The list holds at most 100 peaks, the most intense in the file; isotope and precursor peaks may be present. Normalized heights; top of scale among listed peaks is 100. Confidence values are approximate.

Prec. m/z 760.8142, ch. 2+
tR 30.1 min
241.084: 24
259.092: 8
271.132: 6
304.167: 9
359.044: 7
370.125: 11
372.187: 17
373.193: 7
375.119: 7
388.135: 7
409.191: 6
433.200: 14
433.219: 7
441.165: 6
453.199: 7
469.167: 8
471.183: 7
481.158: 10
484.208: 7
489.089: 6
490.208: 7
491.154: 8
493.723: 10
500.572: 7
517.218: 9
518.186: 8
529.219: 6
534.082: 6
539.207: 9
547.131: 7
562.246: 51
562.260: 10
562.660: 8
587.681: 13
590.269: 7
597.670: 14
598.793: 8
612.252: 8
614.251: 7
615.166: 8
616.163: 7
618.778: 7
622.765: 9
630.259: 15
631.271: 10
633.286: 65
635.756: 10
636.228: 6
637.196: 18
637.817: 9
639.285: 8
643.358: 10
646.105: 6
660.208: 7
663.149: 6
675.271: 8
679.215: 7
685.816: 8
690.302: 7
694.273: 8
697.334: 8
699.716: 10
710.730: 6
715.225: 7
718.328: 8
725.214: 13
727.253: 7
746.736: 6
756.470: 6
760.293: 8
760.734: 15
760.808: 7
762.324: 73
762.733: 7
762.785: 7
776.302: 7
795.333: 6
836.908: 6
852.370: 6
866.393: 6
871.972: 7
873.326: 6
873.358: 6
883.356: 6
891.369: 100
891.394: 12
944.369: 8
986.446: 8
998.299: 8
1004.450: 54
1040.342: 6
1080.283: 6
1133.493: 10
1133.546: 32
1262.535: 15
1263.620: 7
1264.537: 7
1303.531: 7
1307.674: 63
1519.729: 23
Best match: EEEELEEAEEER (prob. 99%)
Modifications: none | Elemental formula: C60H93N15O31 | Calculated monoisotopic mass: 1519.6162 Da | Bond coverage: 7 of 11 | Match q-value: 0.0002 | Residues the ladder does not order: E10-R12
What each peak is:
891.369	y_7
633.286	y_5
1004.450	y_8
562.246	y_4
241.084	b_2-H2O
1262.535	y_10
630.259	b_5
433.200	y_3
370.125	b_3-H2O
1133.493	y_9
493.723	y_8-H2O^2
622.765	y_10-H2O^2
612.252	b_5-H2O
259.092	b_2
986.446	y_8-H2O
388.135	b_3
873.358	y_7-H2O

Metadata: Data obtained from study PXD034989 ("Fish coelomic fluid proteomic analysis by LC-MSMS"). Proteolytic enzyme: trypsin. For these measurements the instrument was timsTOF Pro.